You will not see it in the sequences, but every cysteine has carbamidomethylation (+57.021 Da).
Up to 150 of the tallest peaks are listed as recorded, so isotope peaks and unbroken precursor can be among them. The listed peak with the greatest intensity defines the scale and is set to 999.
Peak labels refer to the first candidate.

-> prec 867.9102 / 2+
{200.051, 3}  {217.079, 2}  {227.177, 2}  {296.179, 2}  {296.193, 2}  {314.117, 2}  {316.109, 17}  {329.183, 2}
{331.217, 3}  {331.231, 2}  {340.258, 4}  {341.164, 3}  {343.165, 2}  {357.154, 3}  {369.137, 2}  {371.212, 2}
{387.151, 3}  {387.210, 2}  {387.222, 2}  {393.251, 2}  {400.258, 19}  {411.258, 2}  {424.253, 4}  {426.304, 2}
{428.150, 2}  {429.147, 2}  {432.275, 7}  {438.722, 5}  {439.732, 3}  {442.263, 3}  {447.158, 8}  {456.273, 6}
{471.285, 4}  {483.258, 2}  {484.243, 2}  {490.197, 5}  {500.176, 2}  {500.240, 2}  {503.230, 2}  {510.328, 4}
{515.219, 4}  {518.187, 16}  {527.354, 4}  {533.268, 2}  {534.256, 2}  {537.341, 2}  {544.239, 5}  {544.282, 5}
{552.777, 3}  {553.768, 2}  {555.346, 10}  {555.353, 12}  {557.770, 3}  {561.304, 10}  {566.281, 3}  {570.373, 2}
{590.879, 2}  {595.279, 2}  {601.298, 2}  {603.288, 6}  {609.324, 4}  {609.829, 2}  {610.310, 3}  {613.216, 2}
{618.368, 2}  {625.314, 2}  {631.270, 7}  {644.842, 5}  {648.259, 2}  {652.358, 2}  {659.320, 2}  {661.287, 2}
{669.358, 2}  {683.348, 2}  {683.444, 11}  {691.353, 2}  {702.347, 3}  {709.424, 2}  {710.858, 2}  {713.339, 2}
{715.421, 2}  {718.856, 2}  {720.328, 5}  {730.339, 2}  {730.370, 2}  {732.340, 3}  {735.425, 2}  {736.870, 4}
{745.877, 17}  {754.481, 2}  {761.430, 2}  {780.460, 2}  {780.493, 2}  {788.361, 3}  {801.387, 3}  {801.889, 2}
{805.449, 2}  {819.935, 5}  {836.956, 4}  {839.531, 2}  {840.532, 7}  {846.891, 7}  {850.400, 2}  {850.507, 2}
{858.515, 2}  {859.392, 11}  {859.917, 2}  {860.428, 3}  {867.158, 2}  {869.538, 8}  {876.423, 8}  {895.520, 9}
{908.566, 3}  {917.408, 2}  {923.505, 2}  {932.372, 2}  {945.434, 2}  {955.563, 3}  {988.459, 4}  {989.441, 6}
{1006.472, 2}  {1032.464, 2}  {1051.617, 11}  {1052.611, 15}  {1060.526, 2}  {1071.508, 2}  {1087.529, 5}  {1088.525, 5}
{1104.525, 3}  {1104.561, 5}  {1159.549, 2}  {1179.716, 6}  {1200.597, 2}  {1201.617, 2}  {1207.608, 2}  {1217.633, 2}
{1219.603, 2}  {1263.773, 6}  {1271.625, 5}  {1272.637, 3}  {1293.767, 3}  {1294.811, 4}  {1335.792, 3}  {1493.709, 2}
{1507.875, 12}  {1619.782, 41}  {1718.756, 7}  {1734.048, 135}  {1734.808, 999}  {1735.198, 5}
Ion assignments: precursor at 1734.808, y13 at 1619.782, b3 at 316.109, y12²⁺ at 745.877, b5 at 518.187, b8 at 859.392, y4 at 561.304, y6 at 876.423, b4 at 447.158, b6 at 631.270, y3 at 432.275, y8-NH3 M+1 at 1088.525, y10-NH3 at 1271.625, y4-NH3 at 544.282, a5 at 490.197, y8-NH3 at 1087.529, y10²⁺ at 644.842, y12-H2O²⁺ at 736.870, y7-NH3 at 988.459, y9²⁺ at 609.324, y2 at 331.217, y13-H2O²⁺ at 801.387, y8 at 1104.525, y10-NH3 M+1 at 1272.637, a7 at 702.347, y8²⁺ at 552.777, b5-H2O at 500.176, y9-NH3 at 1200.597, y9 at 1217.633, y9²⁺ M+1 at 609.829, a2 at 217.079, b4-H2O at 429.147, y13-H2O²⁺ M+1 at 801.889, b7 at 730.339
Candidate: DEAMALVEWEETRR 0.90
Mods: none
Chemical formula: C73H115N21O26S
Precursor mass error: +0.9 ppm
Explained intensity: 70%
Bond coverage: 11 of 13
Protein: ADP-ribose pyrophosphatase, nudix family (CCNA_03493, A0A0H3CCE5)
Protein positions: 115-128
Taxon: Caulobacter vibrioides
Neutral mass: 1733.806 Da
Probable second peptide in the scan: LLSQLKPNGVLVAPVGK (2+, m/z 867.04): y4 at 400.258, b4 at 442.263, b5 at 555.346, b6 at 683.444, b7 at 780.493, y9 at 839.531

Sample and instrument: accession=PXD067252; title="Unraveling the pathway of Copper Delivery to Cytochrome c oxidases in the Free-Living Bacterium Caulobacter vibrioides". The origin of the sample is Caulobacter vibrioides NA1000. The protease used was trypsin. Instrument for these spectra: timsTOF Pro.